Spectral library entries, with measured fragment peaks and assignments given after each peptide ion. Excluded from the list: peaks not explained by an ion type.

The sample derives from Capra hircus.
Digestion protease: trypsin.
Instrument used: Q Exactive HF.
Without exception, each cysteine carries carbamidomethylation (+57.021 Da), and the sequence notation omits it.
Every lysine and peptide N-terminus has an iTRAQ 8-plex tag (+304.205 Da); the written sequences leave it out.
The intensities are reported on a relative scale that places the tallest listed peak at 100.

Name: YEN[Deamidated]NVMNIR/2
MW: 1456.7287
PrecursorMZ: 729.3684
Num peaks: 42
102.055 3 immonium E
104.053 10 immonium M
112.087 5 immonium R-NH3
136.076 7 immonium Y
158.092 8 y1-NH3
175.119 36 y1
186.124 4 int(NV-CO)
200.139 8 int(NI-CO)
202.082 2 int(N[Deamidated]N-CO)
214.118 7 int(NV)
228.134 4 int(NI)
230.078 8 int(N[Deamidated]N)
246.091 6 int(MN)
271.177 6 y2-NH3
288.204 8 y2
329.148 5 int(N[Deamidated]NV)
345.161 6 int(NVM)
359.173 3 int(MNI)
385.220 11 y3-NH3
402.245 5 y3
440.278 11 a1
459.203 5 int(NVMN)
468.272 20 b1
516.262 7 y4-NH3
533.291 10 y4
569.321 4 a2
597.310 12 b2
615.330 4 y5-NH3
632.356 6 y5
712.340 14 b3
746.398 100 y6
826.385 19 b4
844.404 8 y7-NH3
861.425 43 y7
897.457 4 a5
925.462 7 b5
972.456 4 y8-H2O
973.439 3 y8-NH3
990.471 21 y8
1056.500 3 b6
1153.532 39 b7-NH3
1170.518 3 b7
Assignment confidence: 0.99